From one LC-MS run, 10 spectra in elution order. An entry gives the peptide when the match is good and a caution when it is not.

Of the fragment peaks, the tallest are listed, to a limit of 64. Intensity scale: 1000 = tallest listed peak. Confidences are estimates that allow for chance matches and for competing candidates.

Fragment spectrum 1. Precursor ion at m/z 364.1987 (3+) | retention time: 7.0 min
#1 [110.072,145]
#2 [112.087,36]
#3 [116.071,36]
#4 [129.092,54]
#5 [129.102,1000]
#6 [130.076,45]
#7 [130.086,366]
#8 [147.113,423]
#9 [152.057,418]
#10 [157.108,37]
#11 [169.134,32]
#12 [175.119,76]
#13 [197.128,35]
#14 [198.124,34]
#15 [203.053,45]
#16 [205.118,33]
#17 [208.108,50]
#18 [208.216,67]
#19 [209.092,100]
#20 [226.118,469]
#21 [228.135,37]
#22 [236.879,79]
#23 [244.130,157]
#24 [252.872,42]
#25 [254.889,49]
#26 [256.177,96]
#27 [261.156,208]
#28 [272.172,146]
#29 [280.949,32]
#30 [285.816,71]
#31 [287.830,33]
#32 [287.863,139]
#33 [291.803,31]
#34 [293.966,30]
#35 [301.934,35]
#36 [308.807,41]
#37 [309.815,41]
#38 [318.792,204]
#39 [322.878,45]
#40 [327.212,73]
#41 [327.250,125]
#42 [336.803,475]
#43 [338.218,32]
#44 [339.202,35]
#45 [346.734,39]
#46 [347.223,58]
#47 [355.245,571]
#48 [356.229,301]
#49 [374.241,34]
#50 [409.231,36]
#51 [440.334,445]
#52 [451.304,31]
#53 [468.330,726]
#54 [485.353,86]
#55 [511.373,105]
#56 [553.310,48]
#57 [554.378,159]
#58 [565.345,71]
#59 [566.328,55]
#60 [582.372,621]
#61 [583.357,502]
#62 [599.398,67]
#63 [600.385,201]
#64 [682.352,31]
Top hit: no peptide assigned

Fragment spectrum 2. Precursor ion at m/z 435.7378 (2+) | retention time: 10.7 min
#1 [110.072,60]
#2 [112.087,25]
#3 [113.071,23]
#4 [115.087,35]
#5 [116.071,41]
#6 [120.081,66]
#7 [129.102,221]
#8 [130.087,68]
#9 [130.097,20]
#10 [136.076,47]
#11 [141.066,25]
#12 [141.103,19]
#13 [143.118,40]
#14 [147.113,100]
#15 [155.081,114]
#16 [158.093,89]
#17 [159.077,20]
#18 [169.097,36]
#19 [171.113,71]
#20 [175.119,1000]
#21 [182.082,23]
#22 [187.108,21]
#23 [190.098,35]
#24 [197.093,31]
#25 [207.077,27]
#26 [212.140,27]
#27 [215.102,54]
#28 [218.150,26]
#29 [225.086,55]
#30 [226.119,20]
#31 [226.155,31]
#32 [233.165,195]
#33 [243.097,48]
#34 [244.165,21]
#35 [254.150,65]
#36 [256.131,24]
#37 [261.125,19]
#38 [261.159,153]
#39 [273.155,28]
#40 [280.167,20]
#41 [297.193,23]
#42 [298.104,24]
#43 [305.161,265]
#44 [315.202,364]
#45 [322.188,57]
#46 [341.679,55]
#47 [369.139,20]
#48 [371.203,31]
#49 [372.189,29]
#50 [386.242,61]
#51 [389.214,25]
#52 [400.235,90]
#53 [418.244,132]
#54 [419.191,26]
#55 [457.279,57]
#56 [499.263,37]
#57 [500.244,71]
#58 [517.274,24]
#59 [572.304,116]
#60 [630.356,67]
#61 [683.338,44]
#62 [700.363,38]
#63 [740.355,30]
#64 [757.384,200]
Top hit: LGQDAAPAK
How sure: very strong, 99%
Peaks accounted for: 147.113 is y1, 218.150 is y2, 315.202 is y3, 386.242 is y4, 457.279 is y5, 572.304 is y6, 700.363 is y7, 757.384 is y8, 171.113 is b2, 129.102 is y1-18, 130.087 is y1-17, 297.193 is y3-18, 683.338 is y7-17, 341.679 is y7-18^2, 740.355 is y8-17, 143.118 is a2

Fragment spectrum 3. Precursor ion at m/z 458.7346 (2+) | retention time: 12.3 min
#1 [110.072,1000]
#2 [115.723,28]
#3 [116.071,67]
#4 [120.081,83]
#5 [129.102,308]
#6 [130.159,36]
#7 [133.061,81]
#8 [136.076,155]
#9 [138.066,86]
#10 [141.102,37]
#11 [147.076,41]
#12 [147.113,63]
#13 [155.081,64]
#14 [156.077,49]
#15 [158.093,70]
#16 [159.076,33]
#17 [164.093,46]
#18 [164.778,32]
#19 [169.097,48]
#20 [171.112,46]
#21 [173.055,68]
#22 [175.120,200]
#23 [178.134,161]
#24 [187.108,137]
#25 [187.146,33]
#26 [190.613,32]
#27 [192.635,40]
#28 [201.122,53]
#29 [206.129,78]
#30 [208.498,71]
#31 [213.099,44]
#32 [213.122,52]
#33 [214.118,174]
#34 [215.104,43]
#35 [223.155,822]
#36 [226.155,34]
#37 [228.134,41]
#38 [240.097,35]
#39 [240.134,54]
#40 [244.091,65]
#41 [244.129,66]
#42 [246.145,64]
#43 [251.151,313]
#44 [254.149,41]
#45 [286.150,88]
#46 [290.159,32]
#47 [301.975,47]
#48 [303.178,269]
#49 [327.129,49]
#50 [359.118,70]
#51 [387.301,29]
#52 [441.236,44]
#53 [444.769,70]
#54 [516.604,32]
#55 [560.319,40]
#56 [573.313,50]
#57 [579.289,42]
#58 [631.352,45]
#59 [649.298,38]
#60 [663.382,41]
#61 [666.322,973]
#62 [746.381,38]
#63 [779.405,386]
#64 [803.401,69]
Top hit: HISFEQR
How sure: strong, 90%
Peaks accounted for: 175.120 is y1, 303.178 is y2, 579.289 is y4, 666.322 is y5, 779.405 is y6, 251.151 is b2, 158.093 is y1-17, 286.150 is y2-17, 649.298 is y5-17, 223.155 is a2, 201.122 is int(IS), 110.072 is Imm-H, 120.081 is Imm-F

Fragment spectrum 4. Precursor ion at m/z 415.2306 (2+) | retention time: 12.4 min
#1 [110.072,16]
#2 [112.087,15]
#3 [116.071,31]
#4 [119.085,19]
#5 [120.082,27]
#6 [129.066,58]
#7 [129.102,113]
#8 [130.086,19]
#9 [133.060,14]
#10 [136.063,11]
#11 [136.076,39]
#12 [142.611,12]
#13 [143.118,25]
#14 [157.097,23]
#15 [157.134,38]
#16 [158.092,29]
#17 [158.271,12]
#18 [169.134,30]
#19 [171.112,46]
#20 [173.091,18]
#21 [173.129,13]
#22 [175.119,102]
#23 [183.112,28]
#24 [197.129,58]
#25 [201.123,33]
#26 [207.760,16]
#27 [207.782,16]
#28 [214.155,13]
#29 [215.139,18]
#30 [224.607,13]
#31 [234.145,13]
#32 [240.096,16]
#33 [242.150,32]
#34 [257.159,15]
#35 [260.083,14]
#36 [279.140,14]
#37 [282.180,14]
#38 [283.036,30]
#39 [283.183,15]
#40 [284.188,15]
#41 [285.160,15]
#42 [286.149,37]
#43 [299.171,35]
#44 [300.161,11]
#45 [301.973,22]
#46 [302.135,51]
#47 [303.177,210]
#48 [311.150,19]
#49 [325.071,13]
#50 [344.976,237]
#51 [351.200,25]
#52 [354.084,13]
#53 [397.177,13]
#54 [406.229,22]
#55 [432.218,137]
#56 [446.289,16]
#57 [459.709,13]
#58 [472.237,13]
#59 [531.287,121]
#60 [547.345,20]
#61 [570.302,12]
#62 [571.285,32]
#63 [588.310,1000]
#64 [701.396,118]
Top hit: GAIGVEQR
How sure: strong, 95%
Peaks accounted for: 175.119 is y1, 303.177 is y2, 432.218 is y3, 531.287 is y4, 588.310 is y5, 701.396 is y6, 351.200 is y6^2, 129.066 is b2, 242.150 is b3, 299.171 is b4, 158.092 is y1-17, 286.149 is y2-17, 570.302 is y5-18, 571.285 is y5-17, 214.155 is a3, 406.229 is p-18^2, 129.102 is int(GV-28), 143.118 is int(IG-28), 157.097 is int(GV), 171.112 is int(IG), 112.087 is Imm-R-17

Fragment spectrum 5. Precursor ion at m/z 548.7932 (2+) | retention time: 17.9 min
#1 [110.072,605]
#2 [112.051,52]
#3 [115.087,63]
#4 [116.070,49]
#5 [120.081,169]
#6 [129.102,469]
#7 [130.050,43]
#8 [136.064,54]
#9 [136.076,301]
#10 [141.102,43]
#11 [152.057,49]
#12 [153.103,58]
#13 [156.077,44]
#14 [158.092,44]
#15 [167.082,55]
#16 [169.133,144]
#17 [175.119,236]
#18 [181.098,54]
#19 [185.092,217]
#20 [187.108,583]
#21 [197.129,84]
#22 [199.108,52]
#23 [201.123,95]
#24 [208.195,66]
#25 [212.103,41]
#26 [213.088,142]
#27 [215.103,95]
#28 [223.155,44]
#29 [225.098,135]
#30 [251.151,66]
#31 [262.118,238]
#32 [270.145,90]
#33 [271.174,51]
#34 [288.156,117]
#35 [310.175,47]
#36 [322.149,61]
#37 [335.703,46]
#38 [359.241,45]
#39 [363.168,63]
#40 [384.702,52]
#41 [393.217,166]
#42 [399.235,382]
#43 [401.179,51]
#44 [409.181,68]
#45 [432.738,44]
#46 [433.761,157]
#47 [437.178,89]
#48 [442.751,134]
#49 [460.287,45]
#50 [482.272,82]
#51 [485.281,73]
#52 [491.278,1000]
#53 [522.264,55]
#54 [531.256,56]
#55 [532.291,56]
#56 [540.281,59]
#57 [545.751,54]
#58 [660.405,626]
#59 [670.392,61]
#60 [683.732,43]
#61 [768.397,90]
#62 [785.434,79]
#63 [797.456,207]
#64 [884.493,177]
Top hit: DPSHLSTLAR
How sure: strong, 95%
Peaks accounted for: 175.119 is y1, 359.241 is y3, 460.287 is y4, 660.405 is y6, 797.456 is y7, 399.235 is y7^2, 884.493 is y8, 442.751 is y8^2, 491.278 is y9^2, 213.088 is b2, 437.178 is b4, 158.092 is y1-17, 482.272 is y9-18^2, 185.092 is a2, 409.181 is a4, 540.281 is p-17^2, 201.123 is int(LS), 223.155 is int(HL-28), 225.098 is int(SH), 251.151 is int(HL), 322.149 is int(PSH), 522.264 is int(PSHLS), 110.072 is Imm-H

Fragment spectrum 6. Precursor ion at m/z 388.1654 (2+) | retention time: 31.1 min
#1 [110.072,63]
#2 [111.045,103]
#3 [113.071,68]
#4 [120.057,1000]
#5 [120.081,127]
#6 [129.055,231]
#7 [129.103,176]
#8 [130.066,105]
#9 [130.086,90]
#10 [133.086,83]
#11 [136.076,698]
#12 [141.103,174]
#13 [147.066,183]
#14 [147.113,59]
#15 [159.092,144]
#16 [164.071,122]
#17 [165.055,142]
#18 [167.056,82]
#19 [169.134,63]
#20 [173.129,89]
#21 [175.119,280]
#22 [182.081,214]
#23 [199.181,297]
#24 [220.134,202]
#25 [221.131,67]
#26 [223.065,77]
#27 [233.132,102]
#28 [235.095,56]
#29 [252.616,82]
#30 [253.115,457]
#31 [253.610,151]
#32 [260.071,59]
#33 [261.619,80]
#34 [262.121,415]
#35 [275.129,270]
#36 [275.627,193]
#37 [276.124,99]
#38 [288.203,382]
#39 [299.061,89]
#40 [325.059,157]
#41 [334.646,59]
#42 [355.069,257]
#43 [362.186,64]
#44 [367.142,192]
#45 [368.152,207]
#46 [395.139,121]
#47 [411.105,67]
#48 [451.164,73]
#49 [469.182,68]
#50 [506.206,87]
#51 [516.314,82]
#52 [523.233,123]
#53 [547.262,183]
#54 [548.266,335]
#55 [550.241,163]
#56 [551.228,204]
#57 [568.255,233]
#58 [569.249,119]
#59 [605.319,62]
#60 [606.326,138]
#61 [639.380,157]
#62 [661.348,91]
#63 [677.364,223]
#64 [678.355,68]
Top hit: not identified

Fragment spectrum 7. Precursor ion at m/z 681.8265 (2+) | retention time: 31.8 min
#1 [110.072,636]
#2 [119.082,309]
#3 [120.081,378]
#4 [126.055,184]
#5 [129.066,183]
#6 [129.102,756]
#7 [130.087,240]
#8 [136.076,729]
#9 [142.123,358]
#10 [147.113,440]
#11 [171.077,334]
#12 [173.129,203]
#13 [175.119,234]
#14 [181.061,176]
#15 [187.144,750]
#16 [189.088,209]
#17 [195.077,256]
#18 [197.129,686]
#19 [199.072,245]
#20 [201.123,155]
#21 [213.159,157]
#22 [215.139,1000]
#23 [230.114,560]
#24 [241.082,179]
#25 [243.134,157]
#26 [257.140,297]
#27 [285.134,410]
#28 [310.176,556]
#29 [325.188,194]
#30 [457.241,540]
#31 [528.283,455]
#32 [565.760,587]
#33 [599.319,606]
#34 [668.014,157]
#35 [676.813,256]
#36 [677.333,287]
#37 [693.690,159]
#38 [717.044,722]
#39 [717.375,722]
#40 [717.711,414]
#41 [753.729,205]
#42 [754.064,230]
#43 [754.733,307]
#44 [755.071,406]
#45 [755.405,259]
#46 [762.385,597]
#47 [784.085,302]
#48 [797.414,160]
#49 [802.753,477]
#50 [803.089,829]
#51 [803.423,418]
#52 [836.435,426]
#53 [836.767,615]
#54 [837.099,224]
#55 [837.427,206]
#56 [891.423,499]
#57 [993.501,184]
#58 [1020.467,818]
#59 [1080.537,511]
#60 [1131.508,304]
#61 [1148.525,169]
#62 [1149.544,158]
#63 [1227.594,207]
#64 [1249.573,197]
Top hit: no peptide assigned

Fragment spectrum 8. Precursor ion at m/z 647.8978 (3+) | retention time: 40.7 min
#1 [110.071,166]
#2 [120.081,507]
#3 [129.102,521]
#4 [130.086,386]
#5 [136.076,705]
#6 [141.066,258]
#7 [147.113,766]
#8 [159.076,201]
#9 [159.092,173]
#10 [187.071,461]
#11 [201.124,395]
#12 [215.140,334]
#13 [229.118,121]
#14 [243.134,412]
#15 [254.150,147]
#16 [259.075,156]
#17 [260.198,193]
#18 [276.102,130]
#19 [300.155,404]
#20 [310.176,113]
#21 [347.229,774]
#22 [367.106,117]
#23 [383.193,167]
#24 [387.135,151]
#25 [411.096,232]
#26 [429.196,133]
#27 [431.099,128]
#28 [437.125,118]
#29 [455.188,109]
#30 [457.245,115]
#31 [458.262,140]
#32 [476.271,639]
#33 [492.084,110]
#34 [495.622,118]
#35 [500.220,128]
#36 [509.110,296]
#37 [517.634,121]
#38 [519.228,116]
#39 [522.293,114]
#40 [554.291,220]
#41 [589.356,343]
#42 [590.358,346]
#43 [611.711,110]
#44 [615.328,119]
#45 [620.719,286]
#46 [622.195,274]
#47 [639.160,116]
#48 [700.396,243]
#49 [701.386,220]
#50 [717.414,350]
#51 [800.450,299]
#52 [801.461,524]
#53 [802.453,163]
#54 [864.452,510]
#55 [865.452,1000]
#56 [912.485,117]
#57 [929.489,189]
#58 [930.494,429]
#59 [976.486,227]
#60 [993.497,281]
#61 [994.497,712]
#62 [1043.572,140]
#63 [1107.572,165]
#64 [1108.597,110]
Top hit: unknown
Several fragments fit a peptide of similar m/z: ADLEM[Oxidation]QIESLK [z=2] - 147.113 is y1, 187.071 is b2, 260.198 is y2, 300.155 is b3, 347.229 is y3, 429.196 is b4, 476.271 is y4, 589.356 is y5, 717.414 is y6, 864.452 is y7, 993.497 is y8

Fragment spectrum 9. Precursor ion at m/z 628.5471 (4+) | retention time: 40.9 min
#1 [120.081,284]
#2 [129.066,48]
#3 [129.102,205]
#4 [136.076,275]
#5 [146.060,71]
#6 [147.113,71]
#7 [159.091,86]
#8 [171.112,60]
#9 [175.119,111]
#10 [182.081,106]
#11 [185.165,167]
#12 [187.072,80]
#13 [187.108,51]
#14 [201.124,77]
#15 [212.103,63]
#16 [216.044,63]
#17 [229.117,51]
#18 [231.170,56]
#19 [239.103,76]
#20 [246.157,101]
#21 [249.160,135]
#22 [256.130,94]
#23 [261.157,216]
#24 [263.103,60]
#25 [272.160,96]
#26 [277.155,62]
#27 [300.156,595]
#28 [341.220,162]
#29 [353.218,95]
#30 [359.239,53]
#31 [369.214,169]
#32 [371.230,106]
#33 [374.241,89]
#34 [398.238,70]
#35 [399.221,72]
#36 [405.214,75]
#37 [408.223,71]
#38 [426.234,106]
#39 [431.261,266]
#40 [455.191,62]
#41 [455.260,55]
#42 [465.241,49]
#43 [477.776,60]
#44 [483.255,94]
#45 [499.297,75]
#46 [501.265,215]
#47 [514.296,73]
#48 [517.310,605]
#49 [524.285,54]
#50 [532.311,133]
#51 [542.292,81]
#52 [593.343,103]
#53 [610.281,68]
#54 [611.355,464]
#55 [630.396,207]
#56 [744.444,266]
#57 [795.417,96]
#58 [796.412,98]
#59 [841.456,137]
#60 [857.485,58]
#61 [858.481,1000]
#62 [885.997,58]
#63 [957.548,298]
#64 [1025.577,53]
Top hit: unidentified
Several fragments fit a peptide of similar m/z: ADLVNNLGTIAR [z=2] - 175.119 is y1, 187.072 is b2, 246.157 is y2, 300.156 is b3, 359.239 is y3, 399.221 is b4, 517.310 is y5, 630.396 is y6, 858.481 is y8, 957.548 is y9

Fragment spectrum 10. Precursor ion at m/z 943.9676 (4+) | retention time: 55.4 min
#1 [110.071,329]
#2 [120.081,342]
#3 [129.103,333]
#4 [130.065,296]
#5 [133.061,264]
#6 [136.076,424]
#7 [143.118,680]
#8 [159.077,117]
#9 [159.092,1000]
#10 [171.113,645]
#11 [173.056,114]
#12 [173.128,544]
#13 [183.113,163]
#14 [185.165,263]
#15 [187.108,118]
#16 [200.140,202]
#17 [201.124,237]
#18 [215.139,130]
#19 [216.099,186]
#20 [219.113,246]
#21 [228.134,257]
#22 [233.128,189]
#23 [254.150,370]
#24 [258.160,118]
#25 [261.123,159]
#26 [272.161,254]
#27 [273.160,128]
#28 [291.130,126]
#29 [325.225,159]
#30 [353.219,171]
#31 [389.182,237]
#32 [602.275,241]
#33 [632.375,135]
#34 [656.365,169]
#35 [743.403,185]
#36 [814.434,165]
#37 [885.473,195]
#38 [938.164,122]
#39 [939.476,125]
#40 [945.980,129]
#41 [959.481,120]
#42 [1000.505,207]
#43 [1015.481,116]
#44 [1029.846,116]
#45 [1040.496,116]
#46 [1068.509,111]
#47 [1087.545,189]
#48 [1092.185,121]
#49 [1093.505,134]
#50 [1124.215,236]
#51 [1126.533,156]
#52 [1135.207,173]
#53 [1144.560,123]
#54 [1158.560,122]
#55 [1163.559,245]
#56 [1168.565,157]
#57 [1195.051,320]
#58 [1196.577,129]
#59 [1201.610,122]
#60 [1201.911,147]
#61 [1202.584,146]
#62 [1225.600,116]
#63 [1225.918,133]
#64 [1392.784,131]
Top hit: not identified

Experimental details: Proteins were cut into peptides with trypsin. MS/MS on Q Exactive, fragmentation by HCD.